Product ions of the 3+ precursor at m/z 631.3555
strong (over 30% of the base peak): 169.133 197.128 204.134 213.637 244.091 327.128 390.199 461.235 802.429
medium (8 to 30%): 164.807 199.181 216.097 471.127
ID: LILHTTNTPVIEVAADGK, 60%
Precursor neutral mass: 1891.045 Da
Assignments: 169.133 -> int. PV-CO, 197.128 -> int. PV, 199.181 -> a2, 204.134 -> y2, 216.097 -> int. TN, 244.091 -> int. ADG, 390.199 -> y4, 461.235 -> y5, 802.429 -> y8

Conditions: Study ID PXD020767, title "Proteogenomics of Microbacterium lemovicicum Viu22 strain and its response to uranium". Taxon: Microbacterium sp. LEw-1055. The sample: strain: Viu22. Cleaved with trypsin. Analysis was carried out on Q Exactive HF.